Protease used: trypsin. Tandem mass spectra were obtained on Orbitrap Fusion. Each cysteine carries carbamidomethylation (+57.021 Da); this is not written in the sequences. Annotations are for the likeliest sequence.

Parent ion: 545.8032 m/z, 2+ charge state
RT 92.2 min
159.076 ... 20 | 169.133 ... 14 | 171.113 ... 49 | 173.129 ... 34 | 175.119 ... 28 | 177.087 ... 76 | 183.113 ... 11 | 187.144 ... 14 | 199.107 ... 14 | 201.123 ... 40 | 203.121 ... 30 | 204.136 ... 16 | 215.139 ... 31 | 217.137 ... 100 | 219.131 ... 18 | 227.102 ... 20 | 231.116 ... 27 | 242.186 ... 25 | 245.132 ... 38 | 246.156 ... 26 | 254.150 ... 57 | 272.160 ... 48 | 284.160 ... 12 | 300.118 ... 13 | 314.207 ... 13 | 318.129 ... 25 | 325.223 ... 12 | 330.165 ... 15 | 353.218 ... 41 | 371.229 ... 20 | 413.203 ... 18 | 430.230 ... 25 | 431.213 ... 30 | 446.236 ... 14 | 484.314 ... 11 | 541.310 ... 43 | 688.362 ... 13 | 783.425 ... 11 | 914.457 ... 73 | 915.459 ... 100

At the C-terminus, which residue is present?
Residue: glycine (G).

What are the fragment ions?
y2 (177.09), b2 (171.11), b3 (272.16), b4 (371.23), b5 (484.31), y2-H2O (159.08), b3-H2O (254.15), b4-H2O (353.22), b8-H2O (783.43), int TTD-H2O (300.12), int TVL (314.21), int TTD (318.13), int TDL (330.17), int LTTD (431.21)

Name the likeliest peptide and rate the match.
AVTVLTTDLTG
Certainty: firm, 99%

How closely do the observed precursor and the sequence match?
Using the theoretical m/z of 545.8032, one obtains an error of +0.1 ppm.